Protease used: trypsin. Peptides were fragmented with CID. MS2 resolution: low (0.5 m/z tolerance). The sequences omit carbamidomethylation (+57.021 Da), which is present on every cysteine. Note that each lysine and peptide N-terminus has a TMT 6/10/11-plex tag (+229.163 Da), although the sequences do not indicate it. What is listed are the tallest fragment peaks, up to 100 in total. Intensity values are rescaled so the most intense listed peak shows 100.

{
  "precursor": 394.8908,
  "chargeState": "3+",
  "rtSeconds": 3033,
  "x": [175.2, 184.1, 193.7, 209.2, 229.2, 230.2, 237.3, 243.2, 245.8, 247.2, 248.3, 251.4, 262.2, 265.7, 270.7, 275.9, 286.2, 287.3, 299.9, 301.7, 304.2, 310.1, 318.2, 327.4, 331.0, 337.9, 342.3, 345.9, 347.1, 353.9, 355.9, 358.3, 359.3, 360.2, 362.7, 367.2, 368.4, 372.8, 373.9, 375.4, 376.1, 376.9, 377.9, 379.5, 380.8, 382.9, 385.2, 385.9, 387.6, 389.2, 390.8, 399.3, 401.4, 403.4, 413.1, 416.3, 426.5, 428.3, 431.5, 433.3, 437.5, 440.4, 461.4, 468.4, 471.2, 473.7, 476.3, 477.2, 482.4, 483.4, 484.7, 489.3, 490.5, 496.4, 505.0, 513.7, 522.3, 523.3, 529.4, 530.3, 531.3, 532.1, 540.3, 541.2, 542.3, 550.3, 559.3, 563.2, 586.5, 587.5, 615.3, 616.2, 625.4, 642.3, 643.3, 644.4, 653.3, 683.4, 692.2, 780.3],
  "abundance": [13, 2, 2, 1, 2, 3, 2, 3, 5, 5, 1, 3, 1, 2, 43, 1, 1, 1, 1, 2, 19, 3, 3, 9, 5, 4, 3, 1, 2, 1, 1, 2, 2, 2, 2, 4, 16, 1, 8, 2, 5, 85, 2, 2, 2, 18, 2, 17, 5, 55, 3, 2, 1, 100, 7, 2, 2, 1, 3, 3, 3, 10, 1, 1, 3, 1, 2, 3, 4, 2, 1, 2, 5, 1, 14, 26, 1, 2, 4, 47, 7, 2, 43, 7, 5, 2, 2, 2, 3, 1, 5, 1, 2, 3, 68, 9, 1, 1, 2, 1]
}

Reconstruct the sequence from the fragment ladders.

Charge 3+ and m/z 394.8908 put the neutral mass of the precursor at 1181.651 Da.

y ladder (C-terminus first), start = water + proton (19.018):
y1 175.2: +156.2 = R
y2 304.2: +129.0 = E
y3 403.4: +99.2 = V
y4 540.3: +136.9 = H
Whole peptide (MH+) minus the last y ion: 642.4 = an open gap

b ladder, starting at 1.007 for a proton, read from the N-terminus:
b2 530.3: +529.3 = maybe H + Y, or N + W, after taking off the terminal +229.16; order not shown
b3 643.3: +113.0 = L/I

From these steps alone: (529.3 Da)LHVER. Read L as L or I.

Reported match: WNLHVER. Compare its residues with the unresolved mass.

529.3 = [+229.1629]-WN (calculated 529.285)
Its calculated mass is 1181.651 Da, and the precursor gives 1181.651.

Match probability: 99%
Fragment ions: {"y1": 175.2, "y2": 304.2, "y3": 403.4, "y4": 540.3, "y4++": 270.7, "y5++": 327.4, "b2": 530.3, "b3": 643.3, "b4++": 390.8, "b5++": 440.4, "b6++": 505.0, "a3": 615.3, "p-H2O+++": 389.2, "b2 iso1": 531.3, "y4 iso1": 541.2, "b3 iso1": 644.4}